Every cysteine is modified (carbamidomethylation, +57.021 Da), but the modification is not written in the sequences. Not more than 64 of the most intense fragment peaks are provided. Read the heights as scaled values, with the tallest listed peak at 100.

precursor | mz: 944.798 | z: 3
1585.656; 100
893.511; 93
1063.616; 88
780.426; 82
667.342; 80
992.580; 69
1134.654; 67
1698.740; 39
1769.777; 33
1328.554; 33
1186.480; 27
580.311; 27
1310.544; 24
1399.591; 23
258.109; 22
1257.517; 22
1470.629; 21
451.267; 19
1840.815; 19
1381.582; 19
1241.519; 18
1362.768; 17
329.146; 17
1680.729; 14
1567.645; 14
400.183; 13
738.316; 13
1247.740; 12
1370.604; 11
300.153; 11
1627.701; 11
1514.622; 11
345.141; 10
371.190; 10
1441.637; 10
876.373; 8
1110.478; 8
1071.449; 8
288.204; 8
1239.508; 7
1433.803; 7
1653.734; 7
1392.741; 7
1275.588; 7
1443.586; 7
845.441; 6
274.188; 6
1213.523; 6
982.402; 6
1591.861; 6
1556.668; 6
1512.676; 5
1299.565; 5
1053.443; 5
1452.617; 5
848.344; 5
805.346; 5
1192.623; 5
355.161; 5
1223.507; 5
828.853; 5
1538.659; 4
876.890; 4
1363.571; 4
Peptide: AADAAGSGHPTSSMSAADLAAVLLSEYLR (0.99)
PTMs: none
Chemical formula: C120H194N34O43S
Calculated monoisotopic mass: 2831.3760 Da
Share of listed intensity explained: 82%
Bonds covered: 19 of 28
Protein: Transketolase 2 (tktB, A0ABY3YVY9)
Neutral mass: 2831.372 Da
Ions assigned: 1585.66 [b18] | 893.51 [y7] | 1063.62 [y9] | 780.43 [y6] | 667.34 [y5] | 992.58 [y8] | 1134.65 [y10] | 1698.74 [b19] | 1769.78 [b20] | 1328.55 [b15] | 580.31 [y4] | 1310.54 [b15-H2O] | 1399.59 [b16] | 258.11 [b3] | 1470.63 [b17] | 451.27 [y3] | 1840.82 [b21] | 1381.58 [b16-H2O] | 1241.52 [b14] | 1362.77 [y12] | 329.15 [b4] | 1680.73 [b19-H2O] | 1567.65 [b18-H2O] | 400.18 [b5] | 738.32 [b9] | 1247.74 [y11] | 345.14 [internal SAAD] | 371.19 [internal AADL] | 1110.48 [b13] | 288.20 [y2] | 1433.80 [y13] | 1213.52 [a14] | 1591.86 [y15] | 1452.62 [b17-H2O] | 1223.51 [b14-H2O]

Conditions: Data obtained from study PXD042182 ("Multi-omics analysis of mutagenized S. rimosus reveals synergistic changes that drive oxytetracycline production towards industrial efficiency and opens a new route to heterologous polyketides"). Sample species: Streptomyces rimosus subsp. rimosus. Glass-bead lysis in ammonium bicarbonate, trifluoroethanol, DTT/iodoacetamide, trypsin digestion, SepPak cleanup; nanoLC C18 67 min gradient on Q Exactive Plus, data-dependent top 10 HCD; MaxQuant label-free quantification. Experimental condition: material: cells. The peptides result from digestion with trypsin. The peak lists were processed by MaxQuant, which moves fragments of known charge to their 1+ m/z.